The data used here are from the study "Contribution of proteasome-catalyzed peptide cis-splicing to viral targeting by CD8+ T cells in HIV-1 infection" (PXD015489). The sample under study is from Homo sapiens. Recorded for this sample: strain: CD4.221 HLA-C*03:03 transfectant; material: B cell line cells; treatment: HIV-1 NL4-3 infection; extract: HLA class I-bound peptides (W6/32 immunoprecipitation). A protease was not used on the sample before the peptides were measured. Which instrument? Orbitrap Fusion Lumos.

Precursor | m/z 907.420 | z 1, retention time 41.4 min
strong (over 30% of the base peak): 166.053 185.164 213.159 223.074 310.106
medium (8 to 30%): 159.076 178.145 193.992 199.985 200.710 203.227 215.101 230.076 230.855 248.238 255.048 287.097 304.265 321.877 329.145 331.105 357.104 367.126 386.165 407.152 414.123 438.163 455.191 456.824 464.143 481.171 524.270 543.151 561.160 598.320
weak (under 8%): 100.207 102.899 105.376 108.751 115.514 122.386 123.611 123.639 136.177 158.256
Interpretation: LVVDNGSGM[Oxidation] 98%
Modified residues: oxidation on M9
Formula: C36H62N10O15S
Explained intensity: 61%
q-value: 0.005
Order not shown by the fragments: L1-V2, V3-D4
Annotation: 159.076 is y2-CH4SO, 166.053 is y1, 185.164 is a2, 213.159 is b2, 215.101 is internal VD, 223.074 is y2, 230.076 is internal DN, 287.097 is internal DNG, 310.106 is y3, 329.145 is internal VDN, 367.126 is y4, 386.165 is internal VDNG, 464.143 is y5-NH3, 481.171 is y5, 524.270 is b5-NH3, 598.320 is b6